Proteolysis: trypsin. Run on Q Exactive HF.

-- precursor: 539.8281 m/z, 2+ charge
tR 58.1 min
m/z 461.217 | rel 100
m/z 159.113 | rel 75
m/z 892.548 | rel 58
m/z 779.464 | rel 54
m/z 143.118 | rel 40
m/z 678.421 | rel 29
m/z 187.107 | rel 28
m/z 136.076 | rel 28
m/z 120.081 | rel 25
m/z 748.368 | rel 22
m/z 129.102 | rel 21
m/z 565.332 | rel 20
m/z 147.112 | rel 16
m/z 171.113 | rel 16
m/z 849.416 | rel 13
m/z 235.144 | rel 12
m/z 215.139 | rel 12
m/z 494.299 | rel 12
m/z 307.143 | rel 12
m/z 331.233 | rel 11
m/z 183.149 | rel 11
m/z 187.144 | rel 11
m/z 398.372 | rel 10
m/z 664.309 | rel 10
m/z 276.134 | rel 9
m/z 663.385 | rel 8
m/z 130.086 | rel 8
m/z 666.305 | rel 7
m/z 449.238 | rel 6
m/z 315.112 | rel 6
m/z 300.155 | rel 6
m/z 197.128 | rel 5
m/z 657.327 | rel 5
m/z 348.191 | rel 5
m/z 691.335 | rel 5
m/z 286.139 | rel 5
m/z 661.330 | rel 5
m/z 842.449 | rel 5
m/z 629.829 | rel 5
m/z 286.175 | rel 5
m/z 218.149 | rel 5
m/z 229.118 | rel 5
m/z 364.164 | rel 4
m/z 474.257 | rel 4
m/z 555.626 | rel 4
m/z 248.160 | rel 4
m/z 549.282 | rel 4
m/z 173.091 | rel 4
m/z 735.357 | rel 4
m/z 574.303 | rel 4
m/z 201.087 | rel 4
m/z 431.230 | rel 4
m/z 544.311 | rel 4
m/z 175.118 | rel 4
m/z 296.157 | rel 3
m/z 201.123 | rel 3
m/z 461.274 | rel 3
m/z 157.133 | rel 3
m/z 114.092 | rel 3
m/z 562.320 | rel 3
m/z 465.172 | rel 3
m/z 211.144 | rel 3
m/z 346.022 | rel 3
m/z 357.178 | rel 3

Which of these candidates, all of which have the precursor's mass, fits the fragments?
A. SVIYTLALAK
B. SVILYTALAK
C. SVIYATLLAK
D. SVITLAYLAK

SVITLAYLAK, choice D. Matched b and y ions per candidate: 6 for A, 6 for B, 6 for C and 9 for D.

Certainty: 0.99
Matched peaks:
mz,ion
147.112,y1
218.149,y2
331.233,y3
494.299,y4
565.332,y5
678.421,y6
779.464,y7
892.548,y8
187.107,b2
129.102,y1-H2O
130.086,y1-NH3
201.123,y2-NH3
159.113,a2
187.144,internal IT-CO
197.128,internal IT-H2O
215.139,internal IT
286.175,internal TLA
348.191,internal LAY
449.238,internal TLAY
461.274,internal LAYL
136.076,imm. Y
Likely interfering peptide: AVEALDGLTSSLPGC[Carbamidomethyl]K (3+, m/z 539.94): b2 171.113, b3 300.155, y2 307.143, y3 364.164, y4 461.217, y5 574.303, y6 661.330, y7 748.368, y8 849.416